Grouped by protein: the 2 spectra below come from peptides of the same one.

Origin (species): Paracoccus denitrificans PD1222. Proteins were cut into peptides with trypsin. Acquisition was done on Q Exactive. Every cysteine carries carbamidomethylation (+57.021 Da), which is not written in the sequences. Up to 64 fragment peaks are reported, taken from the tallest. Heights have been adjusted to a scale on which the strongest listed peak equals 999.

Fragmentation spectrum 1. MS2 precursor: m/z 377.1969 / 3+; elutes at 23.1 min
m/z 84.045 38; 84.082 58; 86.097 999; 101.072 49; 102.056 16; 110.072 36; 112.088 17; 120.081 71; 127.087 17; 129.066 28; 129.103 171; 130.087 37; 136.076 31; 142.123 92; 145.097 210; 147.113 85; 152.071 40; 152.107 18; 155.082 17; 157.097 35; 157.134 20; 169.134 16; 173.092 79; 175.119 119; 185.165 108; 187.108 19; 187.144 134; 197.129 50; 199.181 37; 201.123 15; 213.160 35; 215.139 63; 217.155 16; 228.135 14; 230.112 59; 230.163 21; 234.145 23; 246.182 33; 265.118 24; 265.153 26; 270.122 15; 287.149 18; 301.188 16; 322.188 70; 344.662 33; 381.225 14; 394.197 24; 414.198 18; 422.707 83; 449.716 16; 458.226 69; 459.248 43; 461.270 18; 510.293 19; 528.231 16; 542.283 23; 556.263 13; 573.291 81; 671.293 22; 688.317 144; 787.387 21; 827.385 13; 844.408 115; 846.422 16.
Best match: ITAGVDNHFR
Assignment confidence: almost certain
Annotation:
y1 175.119
y2 322.188
y3 459.248
y4 573.291
y4 2+ 287.149
y5 688.317
y5 2+ 344.662
y6 787.387
y6 2+ 394.197
y7 844.408
y7 2+ 422.707
y8 2+ 458.226
b2 215.139
y4-NH3 556.263
y5-NH3 671.293
y7-NH3 827.385
y7-NH3 2+ 414.198
y8-NH3 2+ 449.716
b2-H2O 197.129
a2 187.144
AG-CO internal 101.072
AG internal 129.066
GV-CO internal 129.103
TA-CO internal 145.097
TA-H2O internal 155.082
GV internal 157.097
TA internal 173.092
AGV internal 228.135
TAG internal 230.112
immonium L/I 86.097
immonium H 110.072
immonium R-NH3 112.088
immonium F 120.081

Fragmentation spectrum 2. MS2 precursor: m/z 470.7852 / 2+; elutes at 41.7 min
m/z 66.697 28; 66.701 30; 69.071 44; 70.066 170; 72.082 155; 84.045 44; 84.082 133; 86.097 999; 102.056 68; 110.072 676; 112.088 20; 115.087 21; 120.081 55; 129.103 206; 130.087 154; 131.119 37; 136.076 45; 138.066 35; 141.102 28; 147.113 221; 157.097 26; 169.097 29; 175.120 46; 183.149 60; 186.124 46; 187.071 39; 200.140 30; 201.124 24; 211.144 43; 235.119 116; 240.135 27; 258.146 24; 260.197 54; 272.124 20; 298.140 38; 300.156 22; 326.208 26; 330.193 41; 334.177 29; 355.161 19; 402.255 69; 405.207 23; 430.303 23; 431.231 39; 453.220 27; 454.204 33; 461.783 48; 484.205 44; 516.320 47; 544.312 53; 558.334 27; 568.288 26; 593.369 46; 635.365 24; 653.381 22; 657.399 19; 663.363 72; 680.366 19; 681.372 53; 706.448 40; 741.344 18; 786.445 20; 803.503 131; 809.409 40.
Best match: HPLYGLIK
Assignment confidence: almost certain
Annotation:
y1 147.113
y2 260.197
y4 430.303
y5 593.369
y6 706.448
y7 803.503
y7 2+ 402.255
b2 235.119
b5 568.288
b6 681.372
y1-H2O 129.103
y1-NH3 130.087
b3-H2O 330.193
b6-H2O 663.363
a6 653.381
parent-H2O 2+ 461.783
PL-CO internal 183.149
PL internal 211.144
LYG internal 334.177
PLYG internal 431.231
PLYGL internal 544.312
PLYGLI internal 657.399
immonium P 70.066
immonium K-NH3 84.082
immonium L/I 86.097
immonium H 110.072
immonium Y 136.076

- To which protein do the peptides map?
  Glycosyl transferase, family 25 (Pden_2757, A1B5P7).

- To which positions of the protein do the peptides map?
  ITAGVDNHFR (186-195), HPLYGLIK (234-241).

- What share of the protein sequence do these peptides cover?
  7%, that is 18 of 262 residues.